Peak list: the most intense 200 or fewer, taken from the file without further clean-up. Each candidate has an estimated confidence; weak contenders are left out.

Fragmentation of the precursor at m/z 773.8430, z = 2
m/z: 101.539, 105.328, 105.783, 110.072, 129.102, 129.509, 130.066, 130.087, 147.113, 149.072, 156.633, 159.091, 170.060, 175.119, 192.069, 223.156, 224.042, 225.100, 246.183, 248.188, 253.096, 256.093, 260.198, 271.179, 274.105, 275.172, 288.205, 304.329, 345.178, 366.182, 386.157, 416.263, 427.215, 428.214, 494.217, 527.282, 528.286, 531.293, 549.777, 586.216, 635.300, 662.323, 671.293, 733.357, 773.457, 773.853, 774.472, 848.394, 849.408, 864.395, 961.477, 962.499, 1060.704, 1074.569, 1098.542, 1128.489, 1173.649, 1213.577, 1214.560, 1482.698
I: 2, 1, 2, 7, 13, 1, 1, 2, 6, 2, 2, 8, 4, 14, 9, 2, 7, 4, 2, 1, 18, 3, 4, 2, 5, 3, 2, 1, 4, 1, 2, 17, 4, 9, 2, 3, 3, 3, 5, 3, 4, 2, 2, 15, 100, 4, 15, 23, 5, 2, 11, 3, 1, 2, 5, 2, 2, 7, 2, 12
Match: WM[Oxidation]DHIDAMDQLR
P(correct): 99%
PTMs: oxidation on M2 | Formula: C65H99N19O21S2 | Matched intensity: 38% | Backbone bonds with an ion: 10 of 11 | From protein: Protein translocase subunit SecA (secA, P28366) | Protein's organism: Bacillus subtilis
Peak labels: 848.394: y7, 253.096: int DH, 416.263: y3, 733.357: y6, 175.119: y1, 961.477: y8, 159.091: imm W, 1213.577: y10, 110.072: imm H, 1098.542: y9, 549.777: y9(2+), 635.300: b5-64, 225.100: int DH-28, 531.293: y4, 586.216: b4, 662.323: y5, 271.179: y2-17, 288.205: y2, 366.182: int DHI

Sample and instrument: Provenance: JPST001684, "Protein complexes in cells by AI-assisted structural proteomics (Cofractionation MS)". The specimen is from Bacillus subtilis subsp. subtilis str. 168. Digestion was done with trypsin. Instrument = Q Exactive.